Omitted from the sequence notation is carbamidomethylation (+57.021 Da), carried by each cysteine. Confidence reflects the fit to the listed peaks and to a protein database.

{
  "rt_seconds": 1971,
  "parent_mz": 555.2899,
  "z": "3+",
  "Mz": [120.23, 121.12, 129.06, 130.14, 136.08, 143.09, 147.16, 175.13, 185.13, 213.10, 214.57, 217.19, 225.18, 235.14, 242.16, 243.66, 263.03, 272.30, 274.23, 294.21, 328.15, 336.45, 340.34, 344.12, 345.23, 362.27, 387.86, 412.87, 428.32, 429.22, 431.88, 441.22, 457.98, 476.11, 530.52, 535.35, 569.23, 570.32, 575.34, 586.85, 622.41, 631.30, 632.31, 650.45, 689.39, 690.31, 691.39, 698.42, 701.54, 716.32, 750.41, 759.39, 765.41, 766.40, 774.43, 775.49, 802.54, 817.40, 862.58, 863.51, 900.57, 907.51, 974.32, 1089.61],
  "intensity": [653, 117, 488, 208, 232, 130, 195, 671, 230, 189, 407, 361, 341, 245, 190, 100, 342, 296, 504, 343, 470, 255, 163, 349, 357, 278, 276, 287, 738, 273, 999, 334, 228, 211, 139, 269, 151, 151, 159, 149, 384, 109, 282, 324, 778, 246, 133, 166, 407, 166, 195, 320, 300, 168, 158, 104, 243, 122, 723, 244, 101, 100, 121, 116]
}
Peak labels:
y1 +K 147.16
y2 +F 294.21
y4 +LK 535.35
y5 +D 650.45
y6 +D 765.41
y7 +P 862.58
y7 2+ 431.88
y10 +GGL 1089.61
b2 +SH 225.18
b3 +H 362.27
b4 +N 476.11
b5 +V 575.34
b6 +G 632.31
b7 +G 689.39
b8 +L 802.54
b14 2+ 759.39
b7-H2O 2+ 336.45
b14-H2O 2+ 750.41
b7 2+ or y9 3+ 345.23
F immonium 120.23
b7 iso1 690.31
y6 iso1 766.40
y7 iso1 863.51
Best match: SHHNVGGLPDDLKFK - confident, 99%
Mods: none
Elemental formula: C74H114N22O22
Calculated mass: 1662.8478 Da
Protein: GMP synthase [glutamine-hydrolyzing] (guaA, A0QSV0)
Position in protein: 351-365
Observed mass: 1662.848 Da
Order not fixed by the main ion series: S1-H2, L12-K13

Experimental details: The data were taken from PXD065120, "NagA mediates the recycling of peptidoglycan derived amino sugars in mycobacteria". Origin (species): Mycolicibacterium smegmatis. Sample details: material: whole cells; medium: Middlebrook 7H9; time: mid-exponential phase (OD600 0.8); genotype: nagA deletion mutant. Protein digestion was performed with trypsin. Spectra were acquired on Orbitrap Fusion. Low-resolution MS/MS; allow 0.5 m/z on fragment masses.